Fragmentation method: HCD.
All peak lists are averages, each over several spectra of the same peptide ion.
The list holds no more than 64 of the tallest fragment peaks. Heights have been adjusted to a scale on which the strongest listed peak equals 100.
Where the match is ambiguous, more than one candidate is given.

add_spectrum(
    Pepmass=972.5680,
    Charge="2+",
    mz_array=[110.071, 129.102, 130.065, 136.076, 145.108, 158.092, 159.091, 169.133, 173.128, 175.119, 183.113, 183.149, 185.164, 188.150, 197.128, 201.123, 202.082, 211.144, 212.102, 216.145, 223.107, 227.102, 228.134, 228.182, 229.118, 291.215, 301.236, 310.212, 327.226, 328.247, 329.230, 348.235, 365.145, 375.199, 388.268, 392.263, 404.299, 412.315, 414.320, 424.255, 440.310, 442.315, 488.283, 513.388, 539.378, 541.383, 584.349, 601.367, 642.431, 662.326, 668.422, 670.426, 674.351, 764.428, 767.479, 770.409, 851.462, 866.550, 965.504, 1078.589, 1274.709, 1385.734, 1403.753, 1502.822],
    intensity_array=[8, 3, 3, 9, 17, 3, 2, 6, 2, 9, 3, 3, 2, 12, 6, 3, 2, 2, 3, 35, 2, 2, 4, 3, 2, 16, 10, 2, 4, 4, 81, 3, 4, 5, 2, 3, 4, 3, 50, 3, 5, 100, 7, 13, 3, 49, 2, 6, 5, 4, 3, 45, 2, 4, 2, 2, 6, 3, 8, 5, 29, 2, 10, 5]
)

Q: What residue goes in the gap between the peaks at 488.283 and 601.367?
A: The match is leucine or isoleucine (L/I): gap 113.084, residue mass 113.084.

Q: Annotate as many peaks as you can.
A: 136.076 [Imm-Y] | 145.108 [tag ion] | 158.092 [y1-NH3] | 169.133 [PV-CO internal] | 175.119 [y1] | 188.150 [a1] | 197.128 [PV internal] | 201.123 [VE-CO internal] | 202.082 [NS internal] | 216.145 [b1] | 227.102 [EP internal] | 228.134 [IN internal] | 229.118 [VE internal] | 301.236 [a2] | 310.212 [PVI internal] | 329.230 [b2] | 365.145 [NSY internal] | 375.199 [y3] | 414.320 [a3] | 424.255 [PVIN internal] | 442.315 [b3] | 488.283 [y4] | 513.388 [a4] | 541.383 [b4] | 601.367 [y5] | 642.431 [a5] | 670.426 [b5] | 674.351 [PVINSY internal] | 764.428 [y6] | 767.479 [b6] | 851.462 [y7] | 866.550 [b7] | 965.504 [y8] | 1078.589 [y9] | 1274.709 [y11] | 1385.734 [y12-H2O] | 1403.753 [y12] | 1502.822 [y13]

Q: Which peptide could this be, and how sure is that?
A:
#1 (itraq4)-ALLVEPVINSYLLAER [0.99]

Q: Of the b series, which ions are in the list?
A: b1, b2, b3, b4, b5, b6 and b7.

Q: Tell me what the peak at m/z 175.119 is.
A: You are looking at y1 at m/z 175.119, which corresponds to the last residue (R), charge 1+.

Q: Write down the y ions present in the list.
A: y1, y3, y4, y5, y6, y7, y8, y9, y11, y12 and y13.